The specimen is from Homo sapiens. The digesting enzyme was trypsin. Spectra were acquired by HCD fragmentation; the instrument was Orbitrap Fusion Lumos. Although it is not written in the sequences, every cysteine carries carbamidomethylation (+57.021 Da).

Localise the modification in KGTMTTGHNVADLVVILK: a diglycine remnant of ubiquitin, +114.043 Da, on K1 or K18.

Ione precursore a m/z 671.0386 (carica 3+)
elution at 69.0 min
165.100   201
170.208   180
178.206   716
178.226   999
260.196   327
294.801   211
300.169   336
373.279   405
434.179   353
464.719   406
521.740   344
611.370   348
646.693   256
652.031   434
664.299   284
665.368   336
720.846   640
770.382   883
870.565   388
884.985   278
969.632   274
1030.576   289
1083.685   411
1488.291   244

The ion evidence from y3+ at 373.279, b13++ at 720.846 and b14++ at 770.382 matches a modified K1 and not a modification on K18. Modified at K1: K[+114.0429]GTMTTGHNVADLVVILK.

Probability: 99%
Labelled peaks:
ion	m/z
y2+	260.20
b2+	300.17
y3+	373.28
b8++	464.72
b9++	521.74
b12++	664.30
p-NH3+++	665.37
b13++	720.85
b14++	770.38
y8+	870.57
y17++	884.99
y9+	969.63
y10+	1083.69